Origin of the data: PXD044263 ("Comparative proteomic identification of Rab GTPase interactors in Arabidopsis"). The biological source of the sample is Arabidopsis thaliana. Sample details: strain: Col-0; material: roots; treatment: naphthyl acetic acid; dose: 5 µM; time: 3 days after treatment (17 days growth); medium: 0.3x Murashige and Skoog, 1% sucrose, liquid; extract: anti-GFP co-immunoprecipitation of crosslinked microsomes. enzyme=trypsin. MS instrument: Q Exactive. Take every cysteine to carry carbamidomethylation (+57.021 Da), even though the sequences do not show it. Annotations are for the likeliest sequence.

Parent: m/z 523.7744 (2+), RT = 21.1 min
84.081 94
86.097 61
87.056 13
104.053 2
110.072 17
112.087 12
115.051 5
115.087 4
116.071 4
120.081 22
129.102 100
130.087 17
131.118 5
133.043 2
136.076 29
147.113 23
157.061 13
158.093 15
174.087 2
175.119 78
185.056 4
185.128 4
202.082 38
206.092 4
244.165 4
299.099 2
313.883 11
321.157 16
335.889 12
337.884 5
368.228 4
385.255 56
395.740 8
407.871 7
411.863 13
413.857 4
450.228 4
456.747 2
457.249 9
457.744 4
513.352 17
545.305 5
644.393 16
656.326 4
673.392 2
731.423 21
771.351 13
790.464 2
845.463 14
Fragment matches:
| m/z | ion |
|---|---|
| 175.119 | y1 |
| 385.255 | y3 |
| 513.352 | y4 |
| 644.393 | y5 |
| 731.423 | y6 |
| 845.463 | y7 |
| 202.082 | b2 |
| 158.093 | y1-17 |
| 368.228 | y3-17 |
| 185.056 | b2-17 |
| 299.099 | b3-17 |
| 174.087 | a2 |
| 84.081 | K-17 immonium |
| 86.097 | L/I immonium |
| 87.056 | N immonium |
| 104.053 | M immonium |
| 112.087 | R-17 immonium |
Candidate sequences:
1) SNNSMKPLR (99%)
Elemental formula: C42H75N15O14S | Precursor error: +0.4 ppm | Share of listed intensity explained: 55% | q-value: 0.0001 | Measured neutral mass: 1045.534 Da | Order not fixed by the main ion series: S1-N2, P7-L8